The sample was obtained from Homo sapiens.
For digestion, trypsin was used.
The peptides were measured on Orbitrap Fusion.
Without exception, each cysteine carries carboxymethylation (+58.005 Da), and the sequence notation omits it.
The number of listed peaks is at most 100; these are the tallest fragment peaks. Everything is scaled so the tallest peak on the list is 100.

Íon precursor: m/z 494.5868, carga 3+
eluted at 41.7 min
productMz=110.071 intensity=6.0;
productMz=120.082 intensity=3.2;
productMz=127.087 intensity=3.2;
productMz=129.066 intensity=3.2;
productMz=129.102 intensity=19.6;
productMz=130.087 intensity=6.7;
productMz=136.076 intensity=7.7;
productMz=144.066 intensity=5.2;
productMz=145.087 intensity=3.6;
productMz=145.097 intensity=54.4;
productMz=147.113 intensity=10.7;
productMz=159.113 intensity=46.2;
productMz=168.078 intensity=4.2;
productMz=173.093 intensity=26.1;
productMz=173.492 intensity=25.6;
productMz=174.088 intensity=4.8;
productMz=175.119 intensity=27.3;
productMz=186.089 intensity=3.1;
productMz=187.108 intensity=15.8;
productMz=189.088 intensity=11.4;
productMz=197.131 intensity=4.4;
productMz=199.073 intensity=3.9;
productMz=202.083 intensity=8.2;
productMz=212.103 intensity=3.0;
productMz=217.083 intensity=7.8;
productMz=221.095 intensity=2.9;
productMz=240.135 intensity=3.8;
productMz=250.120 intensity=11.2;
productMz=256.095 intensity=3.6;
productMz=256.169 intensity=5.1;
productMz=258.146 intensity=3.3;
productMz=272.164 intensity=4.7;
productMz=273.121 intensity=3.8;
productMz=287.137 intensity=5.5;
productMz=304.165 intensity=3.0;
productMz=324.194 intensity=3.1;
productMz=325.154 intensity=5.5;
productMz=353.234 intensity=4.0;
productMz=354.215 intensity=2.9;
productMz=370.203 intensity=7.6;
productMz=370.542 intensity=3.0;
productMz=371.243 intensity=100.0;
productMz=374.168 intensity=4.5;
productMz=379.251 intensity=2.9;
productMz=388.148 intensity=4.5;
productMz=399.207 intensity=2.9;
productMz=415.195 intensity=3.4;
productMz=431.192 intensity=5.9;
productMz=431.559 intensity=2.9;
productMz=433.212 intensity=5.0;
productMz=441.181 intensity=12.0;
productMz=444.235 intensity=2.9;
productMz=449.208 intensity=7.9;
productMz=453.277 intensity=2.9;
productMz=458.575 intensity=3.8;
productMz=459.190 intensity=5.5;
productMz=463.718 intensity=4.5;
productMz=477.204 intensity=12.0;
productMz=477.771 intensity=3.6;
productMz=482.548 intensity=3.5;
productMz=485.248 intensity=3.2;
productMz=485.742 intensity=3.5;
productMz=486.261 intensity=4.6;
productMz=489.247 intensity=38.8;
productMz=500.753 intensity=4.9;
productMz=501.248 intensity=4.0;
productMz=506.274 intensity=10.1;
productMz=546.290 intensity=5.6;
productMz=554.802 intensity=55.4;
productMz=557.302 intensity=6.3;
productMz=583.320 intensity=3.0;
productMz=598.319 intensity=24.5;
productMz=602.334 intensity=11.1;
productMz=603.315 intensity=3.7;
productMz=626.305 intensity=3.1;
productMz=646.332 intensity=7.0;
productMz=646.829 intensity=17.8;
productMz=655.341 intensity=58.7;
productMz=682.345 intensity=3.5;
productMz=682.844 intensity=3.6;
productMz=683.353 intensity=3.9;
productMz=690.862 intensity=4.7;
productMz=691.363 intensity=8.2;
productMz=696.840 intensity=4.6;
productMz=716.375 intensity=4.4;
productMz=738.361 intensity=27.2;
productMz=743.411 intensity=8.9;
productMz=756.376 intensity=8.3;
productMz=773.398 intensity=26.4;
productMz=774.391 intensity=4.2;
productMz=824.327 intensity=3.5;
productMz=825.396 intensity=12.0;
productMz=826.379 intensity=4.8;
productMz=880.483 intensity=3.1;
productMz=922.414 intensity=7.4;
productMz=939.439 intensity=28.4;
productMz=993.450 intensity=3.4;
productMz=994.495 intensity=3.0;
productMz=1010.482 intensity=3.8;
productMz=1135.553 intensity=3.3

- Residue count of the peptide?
  Its length is 15 residues.

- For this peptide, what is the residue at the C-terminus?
  Arginine, i.e. R.

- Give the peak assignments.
  129.066: int. GA | 145.097: a2 | 173.093: b2 | 174.088: int. NS-CO | 175.119: y1 | 186.089: int. AN | 197.131: int. PV | 202.083: int. NS | 273.121: int. ANS | 287.137: b3 | 353.234: y3-H2O | 354.215: y3-NH3 | 371.243: y3 | 374.168: b4 | 477.771: y9(2+) | 486.261: y4 | 506.274: y10(2+) | 546.290: y11-NH3(2+) | 554.802: y11(2+) | 583.320: y5 | 598.319: y12(2+) | 646.332: y13-H2O(2+) | 646.829: y13-NH3(2+) | 655.341: y13(2+) | 682.345: y14-NH3(2+) | 682.844: y14-NH3(2+)+i | 690.862: y14(2+) | 994.495: y10-NH3

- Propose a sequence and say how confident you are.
  TANSPGSGARPDPVR (confidence 99%)

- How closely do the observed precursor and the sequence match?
  A theoretical m/z of 494.5867 puts the error at +0.2 ppm.

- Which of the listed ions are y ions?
  y1, y3, y4, y5, y9, y10, y11, y12, y13 and y14.

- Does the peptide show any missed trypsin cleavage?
  Zero missed sites.

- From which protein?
  Probable ATP-dependent RNA helicase DDX10 (DDX10, Q13206), residues 4 to 18.